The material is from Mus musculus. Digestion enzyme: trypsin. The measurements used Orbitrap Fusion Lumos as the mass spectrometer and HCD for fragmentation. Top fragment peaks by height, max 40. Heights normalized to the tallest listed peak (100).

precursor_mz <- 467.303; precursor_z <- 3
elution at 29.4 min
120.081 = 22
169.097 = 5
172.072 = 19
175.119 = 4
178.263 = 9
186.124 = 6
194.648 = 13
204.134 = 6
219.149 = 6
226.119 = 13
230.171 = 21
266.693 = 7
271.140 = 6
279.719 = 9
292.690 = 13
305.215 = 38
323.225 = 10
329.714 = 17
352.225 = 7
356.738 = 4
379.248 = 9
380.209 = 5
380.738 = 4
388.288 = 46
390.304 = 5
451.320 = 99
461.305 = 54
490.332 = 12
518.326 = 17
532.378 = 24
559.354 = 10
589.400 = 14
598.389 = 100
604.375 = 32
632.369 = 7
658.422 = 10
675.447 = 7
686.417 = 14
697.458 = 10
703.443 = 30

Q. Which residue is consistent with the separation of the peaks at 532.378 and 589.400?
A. The separation is 57.022, consistent with glycine (G) at residue mass 57.021.

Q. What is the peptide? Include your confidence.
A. VK[+304.2071]GNVFK[+304.2071] 95%

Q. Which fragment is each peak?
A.
- F immonium, 120.081
- internal GN, 172.072
- b2++, 266.693
- internal GNV, 271.140
- intact tag, 305.215
- b4++, 352.225
- y1, 451.320
- internal K[+304.2071]G, 490.332
- b2, 532.378
- b3, 589.400
- y2, 598.389
- internal K[+304.2071]GN, 604.375
- a4, 675.447
- b4-NH3, 686.417
- y3, 697.458
- b4, 703.443

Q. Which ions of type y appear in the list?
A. y1, y2 and y3.

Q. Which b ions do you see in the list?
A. b2, b3 and b4.

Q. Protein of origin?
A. Large ribosomal subunit protein eL19 (Rpl19, P84099), residues 127 to 133.